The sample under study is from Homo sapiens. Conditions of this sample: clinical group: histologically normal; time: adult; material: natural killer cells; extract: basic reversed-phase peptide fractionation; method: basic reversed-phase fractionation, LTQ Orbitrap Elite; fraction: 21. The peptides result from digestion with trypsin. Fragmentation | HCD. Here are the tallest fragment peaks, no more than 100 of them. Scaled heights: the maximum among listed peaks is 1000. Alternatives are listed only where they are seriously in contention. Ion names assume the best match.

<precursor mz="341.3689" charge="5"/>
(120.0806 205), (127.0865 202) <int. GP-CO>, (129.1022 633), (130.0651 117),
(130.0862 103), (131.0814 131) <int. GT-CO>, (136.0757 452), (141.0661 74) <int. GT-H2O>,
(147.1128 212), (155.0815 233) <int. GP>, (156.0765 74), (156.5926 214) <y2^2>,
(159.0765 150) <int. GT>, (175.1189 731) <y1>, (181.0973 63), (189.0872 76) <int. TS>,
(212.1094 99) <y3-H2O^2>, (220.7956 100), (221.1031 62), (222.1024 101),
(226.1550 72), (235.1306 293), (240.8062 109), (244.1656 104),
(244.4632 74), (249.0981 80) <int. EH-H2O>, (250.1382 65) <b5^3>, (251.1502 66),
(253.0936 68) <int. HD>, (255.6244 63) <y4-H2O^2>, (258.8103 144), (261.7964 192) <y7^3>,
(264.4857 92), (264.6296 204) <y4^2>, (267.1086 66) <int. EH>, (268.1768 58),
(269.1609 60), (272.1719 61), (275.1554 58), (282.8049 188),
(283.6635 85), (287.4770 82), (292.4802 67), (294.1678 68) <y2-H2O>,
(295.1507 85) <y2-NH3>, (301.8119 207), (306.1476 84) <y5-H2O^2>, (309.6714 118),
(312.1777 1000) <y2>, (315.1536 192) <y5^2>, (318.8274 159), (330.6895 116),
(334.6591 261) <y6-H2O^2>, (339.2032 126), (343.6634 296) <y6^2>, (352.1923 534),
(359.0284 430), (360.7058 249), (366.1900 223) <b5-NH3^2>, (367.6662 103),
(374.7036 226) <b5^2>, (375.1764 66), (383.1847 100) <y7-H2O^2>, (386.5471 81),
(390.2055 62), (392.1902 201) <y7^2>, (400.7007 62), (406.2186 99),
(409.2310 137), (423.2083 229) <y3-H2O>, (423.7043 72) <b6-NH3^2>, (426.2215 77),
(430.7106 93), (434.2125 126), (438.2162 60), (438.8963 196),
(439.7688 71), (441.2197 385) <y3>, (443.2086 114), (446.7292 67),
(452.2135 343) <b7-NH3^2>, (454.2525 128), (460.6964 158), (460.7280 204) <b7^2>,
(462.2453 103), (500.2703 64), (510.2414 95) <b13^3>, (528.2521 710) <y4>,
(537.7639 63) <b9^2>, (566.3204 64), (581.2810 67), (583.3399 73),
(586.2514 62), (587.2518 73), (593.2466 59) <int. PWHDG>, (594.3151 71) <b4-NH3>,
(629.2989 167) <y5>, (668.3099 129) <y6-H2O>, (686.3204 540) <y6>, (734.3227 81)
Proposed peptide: [+43.0058]-KRPWHDGPGTSEHR
Confidence: 99%
Modified residues: carbamylation on the N-terminus | Elemental formula: C72H107N27O22 | Calculated mass: 1701.8084 Da | Matched intensity: 51% | Protein: pre-mRNA 3' end processing protein WDR33 (WDR33, Q9C0J8) | Neutral mass: 1701.808 Da | Residues the ladder does not order: K1-H5, D6-G7